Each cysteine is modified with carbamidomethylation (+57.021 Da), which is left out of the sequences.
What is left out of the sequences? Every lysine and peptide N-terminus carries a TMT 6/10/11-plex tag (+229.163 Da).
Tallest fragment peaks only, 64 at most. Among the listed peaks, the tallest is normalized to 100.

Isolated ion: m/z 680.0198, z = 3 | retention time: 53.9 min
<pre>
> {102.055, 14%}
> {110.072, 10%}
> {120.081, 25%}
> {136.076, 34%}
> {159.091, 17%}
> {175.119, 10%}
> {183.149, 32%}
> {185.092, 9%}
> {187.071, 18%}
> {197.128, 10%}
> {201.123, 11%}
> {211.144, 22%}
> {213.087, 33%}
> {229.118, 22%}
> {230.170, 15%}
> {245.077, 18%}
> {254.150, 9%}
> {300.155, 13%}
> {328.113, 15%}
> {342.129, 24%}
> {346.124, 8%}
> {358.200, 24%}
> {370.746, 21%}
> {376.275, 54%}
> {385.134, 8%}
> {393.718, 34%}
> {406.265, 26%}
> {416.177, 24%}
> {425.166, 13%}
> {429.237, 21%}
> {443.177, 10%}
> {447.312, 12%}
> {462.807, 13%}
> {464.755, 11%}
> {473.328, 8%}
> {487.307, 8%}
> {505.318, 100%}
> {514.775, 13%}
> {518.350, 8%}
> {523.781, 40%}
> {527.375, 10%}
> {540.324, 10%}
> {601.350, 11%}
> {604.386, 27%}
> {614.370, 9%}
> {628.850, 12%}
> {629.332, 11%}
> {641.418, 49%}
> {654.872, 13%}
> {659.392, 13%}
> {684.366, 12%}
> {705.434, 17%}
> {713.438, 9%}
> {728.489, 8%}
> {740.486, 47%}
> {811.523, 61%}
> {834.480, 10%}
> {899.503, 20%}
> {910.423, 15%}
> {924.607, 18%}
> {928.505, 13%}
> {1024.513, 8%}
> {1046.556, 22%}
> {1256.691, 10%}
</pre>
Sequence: ATAQNAAAYFGITLPDNA
Match confidence: 60%
Measured neutral mass: 2037.038 Da
Assignments:
- 416.177: y4
- 601.350: b4
- 928.505: b8
- 187.071: y2-NH3
- 120.081: imm(F)
- 136.076: imm(Y)
- 230.170: whole tag

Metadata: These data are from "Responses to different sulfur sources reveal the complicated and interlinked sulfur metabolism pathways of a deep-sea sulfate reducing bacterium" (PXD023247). The biological source of the sample is Oceanidesulfovibrio marinus. A sulfate-reducing bacterium isolated from deep-sea cold seep sediment was grown in sulfate-reducing medium with different added sulfur sources (sulfate, thiosulfate, sulfite, sulfide) or incubated in situ at a cold seep versus the laboratory, and its proteome was compared by TMT-labelled quantitative proteomics. The runs are high-pH reverse-phase fractions of a pooled TMT-labelled peptide mixture. Experimental condition: run type: fraction series; strain: CS1; material: cells. Peptides were produced with trypsin as the protease. Instrument used: Q Exactive Plus. Fragmentation used: HCD.